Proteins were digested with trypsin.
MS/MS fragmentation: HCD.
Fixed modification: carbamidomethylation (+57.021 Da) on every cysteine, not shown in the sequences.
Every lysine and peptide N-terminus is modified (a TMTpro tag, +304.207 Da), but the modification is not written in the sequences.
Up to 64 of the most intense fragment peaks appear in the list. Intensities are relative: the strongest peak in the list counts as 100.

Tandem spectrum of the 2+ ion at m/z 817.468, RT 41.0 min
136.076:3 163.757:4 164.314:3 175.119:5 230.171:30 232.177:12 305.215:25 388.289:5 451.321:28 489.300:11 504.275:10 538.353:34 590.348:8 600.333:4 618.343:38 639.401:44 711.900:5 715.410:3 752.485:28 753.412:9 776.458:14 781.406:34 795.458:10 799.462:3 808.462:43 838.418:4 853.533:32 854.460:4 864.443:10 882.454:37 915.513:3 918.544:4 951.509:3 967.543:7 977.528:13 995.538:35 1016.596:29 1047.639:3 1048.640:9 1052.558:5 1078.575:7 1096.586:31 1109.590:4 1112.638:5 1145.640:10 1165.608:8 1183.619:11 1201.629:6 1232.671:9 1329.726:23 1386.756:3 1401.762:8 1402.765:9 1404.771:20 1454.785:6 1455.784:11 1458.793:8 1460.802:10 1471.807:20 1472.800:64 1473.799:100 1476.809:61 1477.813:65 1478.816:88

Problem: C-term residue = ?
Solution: The residue is lysine (K).

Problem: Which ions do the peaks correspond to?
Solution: 451.321 [y1] | 538.353 [y2] | 639.401 [y3] | 752.485 [y4] | 853.533 [y5] | 1016.596 [y6] | 1145.640 [y7] | 1232.671 [y8] | 489.300 [b2] | 618.343 [b3] | 781.406 [b4] | 882.454 [b5] | 995.538 [b6] | 1096.586 [b7] | 1183.619 [b8] | 600.333 [b3-H2O] | 864.443 [b5-H2O] | 977.528 [b6-H2O] | 1078.575 [b7-H2O] | 1165.608 [b8-H2O] | 590.348 [a3] | 753.412 [a4] | 854.460 [a5] | 967.543 [a6] | 808.462 [p-H2O^2+] | 136.076 [immonium Y] | 305.215 [whole tag]

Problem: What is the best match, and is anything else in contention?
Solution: PSEYTLTSK [confident, 99%]